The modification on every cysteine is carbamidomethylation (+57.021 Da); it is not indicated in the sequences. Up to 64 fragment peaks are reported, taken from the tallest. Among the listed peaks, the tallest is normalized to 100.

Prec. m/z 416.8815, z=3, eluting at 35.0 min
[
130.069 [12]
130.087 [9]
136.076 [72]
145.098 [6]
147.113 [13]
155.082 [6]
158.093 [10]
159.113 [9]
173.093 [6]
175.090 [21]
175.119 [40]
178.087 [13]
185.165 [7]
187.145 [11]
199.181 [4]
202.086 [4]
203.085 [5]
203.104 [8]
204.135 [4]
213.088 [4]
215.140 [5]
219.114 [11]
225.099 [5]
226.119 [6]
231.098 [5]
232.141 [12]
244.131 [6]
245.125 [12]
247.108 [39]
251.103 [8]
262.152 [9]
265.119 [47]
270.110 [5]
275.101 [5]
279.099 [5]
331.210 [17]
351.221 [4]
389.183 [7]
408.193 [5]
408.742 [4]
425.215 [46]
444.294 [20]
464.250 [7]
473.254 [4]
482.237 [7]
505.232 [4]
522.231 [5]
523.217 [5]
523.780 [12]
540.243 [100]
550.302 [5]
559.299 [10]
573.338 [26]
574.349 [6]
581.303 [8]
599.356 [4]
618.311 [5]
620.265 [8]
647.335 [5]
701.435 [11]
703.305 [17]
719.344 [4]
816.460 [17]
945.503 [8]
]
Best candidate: MATEDKEIVGR [firm, 99%]
Modifications: none | Intensity explained: 27% | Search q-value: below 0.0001
Fragment assignments:
158.093	y1-NH3
175.090	a2
175.119	y1
203.085	b2
232.141	y2
331.210	y3
351.221	y6²⁺
444.294	y4
464.250	y8-H2O²⁺
473.254	y8²⁺
523.780	y9²⁺
559.299	y10²⁺
573.338	y5
701.435	y6
816.460	y7
945.503	y8

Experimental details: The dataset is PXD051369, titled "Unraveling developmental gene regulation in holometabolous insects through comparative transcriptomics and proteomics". The specimen is from Bombyx mori. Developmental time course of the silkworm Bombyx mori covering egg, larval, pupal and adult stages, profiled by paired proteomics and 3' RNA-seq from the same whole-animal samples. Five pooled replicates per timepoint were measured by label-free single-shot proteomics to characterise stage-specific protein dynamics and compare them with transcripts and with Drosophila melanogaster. Recorded for this sample: material: whole animal; time: pupa, day 3 post-pupation; stage: pupa. The digesting enzyme was trypsin. Which instrument and fragmentation? Orbitrap Exploris 480 and HCD.